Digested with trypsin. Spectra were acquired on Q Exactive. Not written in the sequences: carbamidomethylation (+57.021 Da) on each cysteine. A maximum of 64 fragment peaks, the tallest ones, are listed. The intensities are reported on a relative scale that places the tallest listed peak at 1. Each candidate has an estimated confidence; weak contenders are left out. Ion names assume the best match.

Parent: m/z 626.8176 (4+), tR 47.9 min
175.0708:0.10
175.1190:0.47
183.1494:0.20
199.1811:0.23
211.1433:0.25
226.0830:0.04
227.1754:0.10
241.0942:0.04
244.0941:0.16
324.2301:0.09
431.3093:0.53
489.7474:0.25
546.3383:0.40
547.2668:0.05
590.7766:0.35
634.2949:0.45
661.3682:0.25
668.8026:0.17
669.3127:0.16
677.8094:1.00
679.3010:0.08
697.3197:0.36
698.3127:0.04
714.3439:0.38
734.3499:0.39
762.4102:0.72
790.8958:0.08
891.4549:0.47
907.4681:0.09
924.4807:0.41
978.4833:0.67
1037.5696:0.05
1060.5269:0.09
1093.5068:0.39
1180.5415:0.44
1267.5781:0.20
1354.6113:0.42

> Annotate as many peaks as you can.
175.12 → y1
431.31 → y3
546.34 → y4
661.37 → y5
762.41 → y6
891.45 → y7
978.48 → y8
489.75 → y8²⁺
1093.51 → y9
547.27 → y9²⁺
1180.54 → y10
590.78 → y10²⁺
1267.58 → y11
634.29 → y11²⁺
1354.61 → y12
677.81 → y12²⁺
734.35 → y13²⁺
790.90 → y14²⁺
714.34 → b7
924.48 → b9
1037.57 → b10
668.80 → y12-H2O²⁺
697.32 → b7-NH3
175.07 → int. SS
183.15 → int. PL-CO
199.18 → int. LL-CO
211.14 → int. PL
226.08 → int. NE-H2O
227.18 → int. LL
244.09 → int. NE
324.23 → int. PLL

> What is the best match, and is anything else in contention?
IGNSVNEPLLLSSSDSETDDKKR
Posterior probability: 0.99

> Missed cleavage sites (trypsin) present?
Cleavage did not occur after K21 and K22; the total is 2.

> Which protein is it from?
Putative glycerol-3-phosphate transporter 1 (At3g47420, Q9C5L3), residues 268 to 290; the same sequence is also encoded elsewhere (other genes: 2).

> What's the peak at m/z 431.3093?
m/z: 431.3093 | Ion: y3 | Description: the last 3 residues (KKR), charge 1+

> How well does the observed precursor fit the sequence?
Using the theoretical m/z of 626.8173, one obtains an error of +0.4 ppm.